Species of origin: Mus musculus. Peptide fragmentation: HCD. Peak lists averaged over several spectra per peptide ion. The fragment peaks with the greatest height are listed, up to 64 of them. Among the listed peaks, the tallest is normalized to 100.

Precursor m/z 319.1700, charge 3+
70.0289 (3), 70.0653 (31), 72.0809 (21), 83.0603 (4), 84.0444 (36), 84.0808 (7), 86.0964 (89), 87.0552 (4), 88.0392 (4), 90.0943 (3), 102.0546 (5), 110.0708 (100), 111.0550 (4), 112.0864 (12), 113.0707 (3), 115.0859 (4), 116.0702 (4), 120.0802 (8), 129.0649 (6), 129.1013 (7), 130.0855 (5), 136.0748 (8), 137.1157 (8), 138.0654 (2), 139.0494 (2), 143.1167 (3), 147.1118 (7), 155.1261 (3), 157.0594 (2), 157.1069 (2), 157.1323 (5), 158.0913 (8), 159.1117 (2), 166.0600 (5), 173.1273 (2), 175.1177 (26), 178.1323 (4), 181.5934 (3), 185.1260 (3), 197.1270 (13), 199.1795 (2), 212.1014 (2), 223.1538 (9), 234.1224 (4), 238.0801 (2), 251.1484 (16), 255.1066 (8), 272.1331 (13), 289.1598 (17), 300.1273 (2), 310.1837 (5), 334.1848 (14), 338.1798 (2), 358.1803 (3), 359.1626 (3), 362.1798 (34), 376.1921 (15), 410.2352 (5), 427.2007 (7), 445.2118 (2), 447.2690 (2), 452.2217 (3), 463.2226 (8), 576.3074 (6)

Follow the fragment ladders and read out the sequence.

The 3+ precursor at m/z 319.1700 corresponds to a neutral mass of 954.488 Da.

Series: y; read from: C-terminus; start: water plus a proton (19.018):
y1 175.1177: +156.0999 = R
y2 289.1598: +114.0421 = N
y3 376.1921: +87.0323 = S
y4 463.2226: +87.0305 = S
y5 576.3074: +113.0848 = L/I
From the final y ion to the whole peptide (MH+): 379.19 = a gap that this step does not resolve

The steps fix <gap 379.19>LSSNR, where a mass stands for residues that they leave open. Mass does not tell L from I, so L stands for either.

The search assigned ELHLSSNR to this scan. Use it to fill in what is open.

379.19: ELH, 379.186 by calculation
The whole peptide comes to 954.488 Da, against 954.488 measured.

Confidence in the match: firm
Explained peaks:
  84.04 immonium E-H2O
  86.10 immonium L/I
  87.06 immonium N
  102.05 a1
  110.07 immonium H
  112.09 immonium R-NH3
  157.11 y1-H2O
  158.09 y1-NH3
  175.12 y1
  181.59 b3-H2O++
  223.15 internal LH-CO
  251.15 internal LH
  272.13 y2-NH3
  289.16 y2
  338.18 internal HLS
  358.18 y3-H2O
  359.16 y3-NH3
  362.18 b3-H2O
  376.19 y3
  445.21 y4-H2O
  463.22 y4
  576.31 y5